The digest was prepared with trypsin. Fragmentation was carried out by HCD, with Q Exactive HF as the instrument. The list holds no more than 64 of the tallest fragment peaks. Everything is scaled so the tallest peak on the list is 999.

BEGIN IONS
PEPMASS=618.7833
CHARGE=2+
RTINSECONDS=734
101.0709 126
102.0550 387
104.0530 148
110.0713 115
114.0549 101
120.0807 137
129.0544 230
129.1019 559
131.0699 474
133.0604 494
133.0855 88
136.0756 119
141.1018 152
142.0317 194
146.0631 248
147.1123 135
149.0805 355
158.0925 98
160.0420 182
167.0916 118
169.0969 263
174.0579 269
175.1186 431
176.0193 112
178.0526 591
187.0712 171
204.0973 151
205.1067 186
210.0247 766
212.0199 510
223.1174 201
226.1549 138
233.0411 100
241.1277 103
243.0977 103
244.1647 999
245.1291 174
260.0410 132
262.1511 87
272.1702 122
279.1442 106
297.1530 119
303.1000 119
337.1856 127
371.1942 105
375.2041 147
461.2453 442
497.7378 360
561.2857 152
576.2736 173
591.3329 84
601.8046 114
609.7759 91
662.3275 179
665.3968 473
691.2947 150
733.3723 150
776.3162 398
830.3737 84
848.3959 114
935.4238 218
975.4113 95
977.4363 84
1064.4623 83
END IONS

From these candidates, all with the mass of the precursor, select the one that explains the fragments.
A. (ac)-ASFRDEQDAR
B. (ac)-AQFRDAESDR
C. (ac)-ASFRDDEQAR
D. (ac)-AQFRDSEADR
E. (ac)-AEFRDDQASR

E
Matched b and y ions per candidate: 2 for A, 3 for B, 2 for C, 3 for D and 10 for E.

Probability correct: 0.99
Fragment ions:
| m/z | ion |
|---|---|
| 101.0709 | Imm-Q |
| 102.0550 | Imm-E |
| 114.0549 | b1 |
| 120.0807 | Imm-F |
| 158.0925 | y1-NH3 |
| 175.1186 | y1 |
| 243.0977 | b2 |
| 262.1511 | y2 |
| 461.2453 | y4 |
| 497.7378 | y8++ |
| 576.2736 | y5 |
| 609.7759 | prec-H2O++ |
| 691.2947 | y6 |
| 776.3162 | b6 |
| 830.3737 | y7-NH3 |
| 975.4113 | b8 |
| 977.4363 | y8-NH3 |